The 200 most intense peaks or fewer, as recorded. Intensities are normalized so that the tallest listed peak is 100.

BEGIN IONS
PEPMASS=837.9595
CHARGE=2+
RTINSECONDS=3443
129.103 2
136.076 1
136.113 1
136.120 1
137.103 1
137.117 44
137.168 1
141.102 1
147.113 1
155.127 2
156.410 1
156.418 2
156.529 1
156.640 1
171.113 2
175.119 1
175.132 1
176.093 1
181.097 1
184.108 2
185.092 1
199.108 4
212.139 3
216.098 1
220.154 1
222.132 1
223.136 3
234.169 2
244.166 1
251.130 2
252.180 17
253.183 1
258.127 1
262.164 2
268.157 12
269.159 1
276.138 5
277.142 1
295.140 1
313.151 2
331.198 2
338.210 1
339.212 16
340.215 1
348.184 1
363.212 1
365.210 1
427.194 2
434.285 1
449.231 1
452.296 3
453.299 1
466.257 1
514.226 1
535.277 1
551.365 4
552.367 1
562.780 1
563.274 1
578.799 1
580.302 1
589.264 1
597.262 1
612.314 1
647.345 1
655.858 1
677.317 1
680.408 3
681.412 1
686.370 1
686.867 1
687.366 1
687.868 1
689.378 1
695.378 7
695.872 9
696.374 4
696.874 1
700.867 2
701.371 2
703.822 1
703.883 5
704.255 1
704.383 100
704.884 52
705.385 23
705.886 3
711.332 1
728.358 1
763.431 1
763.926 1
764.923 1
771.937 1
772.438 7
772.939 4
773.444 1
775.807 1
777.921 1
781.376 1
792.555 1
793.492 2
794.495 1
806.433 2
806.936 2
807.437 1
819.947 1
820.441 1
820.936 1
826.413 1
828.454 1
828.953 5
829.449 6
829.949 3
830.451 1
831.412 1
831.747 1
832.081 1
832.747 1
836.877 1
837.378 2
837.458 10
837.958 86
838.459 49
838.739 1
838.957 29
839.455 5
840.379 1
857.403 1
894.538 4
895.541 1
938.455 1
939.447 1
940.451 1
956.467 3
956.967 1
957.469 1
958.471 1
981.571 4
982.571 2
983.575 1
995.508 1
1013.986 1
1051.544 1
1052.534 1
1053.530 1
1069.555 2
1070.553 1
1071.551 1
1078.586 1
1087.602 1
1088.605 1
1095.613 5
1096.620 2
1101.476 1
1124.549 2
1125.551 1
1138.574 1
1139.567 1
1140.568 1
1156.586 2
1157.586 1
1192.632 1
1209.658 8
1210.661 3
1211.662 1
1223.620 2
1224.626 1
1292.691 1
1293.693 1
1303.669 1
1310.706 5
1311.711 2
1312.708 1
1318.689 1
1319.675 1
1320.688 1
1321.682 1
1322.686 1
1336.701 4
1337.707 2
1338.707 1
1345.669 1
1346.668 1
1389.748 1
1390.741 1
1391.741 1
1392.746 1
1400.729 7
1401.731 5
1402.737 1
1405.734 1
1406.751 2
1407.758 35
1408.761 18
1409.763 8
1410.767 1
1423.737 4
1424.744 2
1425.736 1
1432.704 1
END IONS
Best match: MK[Label:13C(6)15N(2)]PTNNSTLEVISPK[Label:13C(6)15N(2)], confident, 99%
Modifications: a heavy SILAC label on K2 and a heavy SILAC label on K15
Molecular formula: C59[13C]12H123N15[15N]4O24S
Calculated monoisotopic mass: 1673.8993 Da
Error: +3.1 ppm
Explained intensity: 85%
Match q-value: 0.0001
From protein: Inositol-3-phosphate synthase (Inos, O97477)
Species: Drosophila melanogaster
Observed mass: 1673.904 Da
Labelled peaks: 137.117 y1-H2O, 155.127 y1, 171.113 int(PT-CO), 181.097 int(PT-H2O), 185.092 int(SP), 199.108 int(PT), 216.098 int(TN), 234.169 y2-H2O, 251.130 b2-NH3, 252.180 y2, 253.183 y2 M+1, 268.157 b2, 269.159 b2 M+1, 295.140 int(PTN-H2O), 313.151 int(PTN), 339.212 y3, 340.215 y3 M+1, 348.184 b3-NH3, 365.210 b3, 427.194 int(PTNN), 434.285 y4-H2O, 449.231 b4-NH3, 452.296 y4, 453.299 y4 M+1, 466.257 b4, 514.226 int(PTNNS), 551.365 y5, 552.367 y5 M+1, 562.780 b10++, 563.274 b5-NH3, 580.302 b5, 612.314 b11++, 647.345 y12-NH3++, 655.858 y12++, 677.317 b6-NH3, 680.408 y6, 681.412 y6 M+1, 695.378 y13-H2O++, 695.872 y13-NH3++, 696.374 y13-NH3++ M+1, 696.874 y13-NH3++ M+2, 704.383 y13++, 704.884 y13++ M+1, 705.385 y13++ M+2, 705.886 y13++ M+3, 763.431 y14-H2O++, 763.926 y14-H2O++ M+1, 772.438 y14++, 772.939 y14++ M+1, 773.444 y14++ M+2, 781.376 b7, 793.492 y7, 794.495 y7 M+1, 828.953 precursor-H2O++, 829.449 precursor-NH3++, 829.949 precursor-NH3++ M+1, 830.451 precursor-NH3++ M+2, 837.958 precursor++, 838.459 precursor++ M+1, 838.957 precursor++ M+2, 839.455 precursor++ M+3, 894.538 y8, 895.541 y8 M+1, 981.571 y9, 982.571 y9 M+1, 983.575 y9 M+2, 995.508 b9, 1078.586 y10-NH3, 1095.613 y10, 1096.620 y10 M+1, 1124.549 b10, 1125.551 b10 M+1, 1192.632 y11-NH3, 1209.658 y11, 1210.661 y11 M+1, 1211.662 y11 M+2, 1223.620 b11, 1224.626 b11 M+1, 1292.691 y12-H2O, 1293.693 y12-H2O M+1, 1310.706 y12, 1311.711 y12 M+1, 1312.708 y12 M+2, 1318.689 b12-H2O, 1319.675 b12-NH3, 1336.701 b12, 1337.707 b12 M+1, 1338.707 b12 M+2, 1389.748 y13-H2O, 1390.741 y13-NH3, 1391.741 y13-NH3 M+1, 1392.746 y13-NH3 M+2, 1405.734 b13-H2O, 1407.758 y13, 1408.761 y13 M+1, 1409.763 y13 M+2, 1410.767 y13 M+3, 1423.737 b13, 1424.744 b13 M+1, 1425.736 b13 M+2

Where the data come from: The sample was taken from Drosophila melanogaster. Sample details: strain: S2R+; material: cells; silac mix: Hakai knockdown (heavy) vs lacZ control knockdown (light), forward. The digestion used trypsin. MS/MS on Q Exactive Plus, fragmentation by HCD.